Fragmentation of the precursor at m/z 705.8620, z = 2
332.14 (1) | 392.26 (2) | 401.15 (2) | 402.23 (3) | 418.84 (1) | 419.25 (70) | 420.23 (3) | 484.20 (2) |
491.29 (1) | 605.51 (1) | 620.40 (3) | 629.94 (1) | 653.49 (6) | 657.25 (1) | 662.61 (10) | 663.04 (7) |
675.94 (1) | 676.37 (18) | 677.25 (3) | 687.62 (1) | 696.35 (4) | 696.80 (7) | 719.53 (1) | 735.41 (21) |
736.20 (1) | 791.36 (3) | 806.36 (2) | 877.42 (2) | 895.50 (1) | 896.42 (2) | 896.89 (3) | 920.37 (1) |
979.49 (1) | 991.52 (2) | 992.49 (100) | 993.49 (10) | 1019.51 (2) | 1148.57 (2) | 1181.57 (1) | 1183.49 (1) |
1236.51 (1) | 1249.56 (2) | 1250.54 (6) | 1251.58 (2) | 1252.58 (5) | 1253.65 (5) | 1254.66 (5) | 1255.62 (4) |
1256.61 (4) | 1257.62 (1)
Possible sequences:
  [+304.2071]-SVEDAADPFR (almost certain)
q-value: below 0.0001 | Protein match: N5-carboxyaminoimidazole ribonucleotide synthase (purK, A0A291Q8W7) | Protein positions: 180-189
Fragment annotation: [(402.23, "y3-NH3"), (419.25, "y3"), (420.23, "y3 M+1"), (620.40, "b3"), (676.37, "y6"), (677.25, "y6 M+1"), (696.80, "prec-H2O²⁺"), (735.41, "b4"), (791.36, "y7"), (877.42, "b6"), (992.49, "b7"), (993.49, "b7 M+1"), (1019.51, "y9")]

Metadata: The sample analysed here came from Streptomyces formicae. Sample conditions: material: whole-cell biomass; medium: SFM agar; time: 5 days growth. Digestion enzyme: trypsin. Fragmentation: CID; instrument: Orbitrap Eclipse. The fragment scans are low resolution (about ±0.5 m/z).